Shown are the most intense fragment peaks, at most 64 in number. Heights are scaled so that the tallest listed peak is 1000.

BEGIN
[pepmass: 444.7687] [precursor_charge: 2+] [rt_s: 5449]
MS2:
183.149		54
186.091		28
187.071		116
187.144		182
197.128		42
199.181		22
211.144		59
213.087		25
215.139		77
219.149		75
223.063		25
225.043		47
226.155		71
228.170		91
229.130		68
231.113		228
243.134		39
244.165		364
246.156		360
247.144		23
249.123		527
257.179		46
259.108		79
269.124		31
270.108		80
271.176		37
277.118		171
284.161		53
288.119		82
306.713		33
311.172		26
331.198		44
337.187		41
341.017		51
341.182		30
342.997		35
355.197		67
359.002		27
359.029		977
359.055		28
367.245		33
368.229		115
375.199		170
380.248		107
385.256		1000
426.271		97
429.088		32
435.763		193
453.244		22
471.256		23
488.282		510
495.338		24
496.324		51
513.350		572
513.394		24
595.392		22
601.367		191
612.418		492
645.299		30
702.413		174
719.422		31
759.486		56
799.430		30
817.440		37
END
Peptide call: EFVKPLR - 95%
Modifications: none; Precursor mass error: -0.0 ppm; Matched intensity: 46%; Cleavages seen: 4 of 6; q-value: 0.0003; Protein: Pyridoxine 5'-phosphate synthase (pdxJ, Q8KFJ5); Protein positions: 115-121; Specificity: one end was not made by the enzyme; Order not shown by the fragments: P5-R7
Matched peaks: y3+ at 385.256; y4+ at 513.350; a2+ at 249.123; y5+ at 612.418; p-H2O++ at 435.763; b2+ at 277.118; y3-NH3+ at 368.229; y6++ at 380.248; int(VK) at 228.170; b2-H2O+ at 259.108; int(FV-CO) at 219.149; int(KP) at 226.155; int(PL) at 211.144; y6+ at 759.486; int(PL-CO) at 183.149; y4-NH3+ at 496.324; y4++ at 257.179; y2-NH3+ at 271.176; y5++ at 306.713; y3-H2O+ at 367.245; y4-H2O+ at 495.338; int(FV) at 247.144; y5-NH3+ at 595.392

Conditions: Sample: Chlorobaculum tepidum TLS. Experimental condition: material: whole cell lysate; time: 40 hours post incubation. The proteins underwent trypsin digestion. The technique used to fragment the peptides was HCD.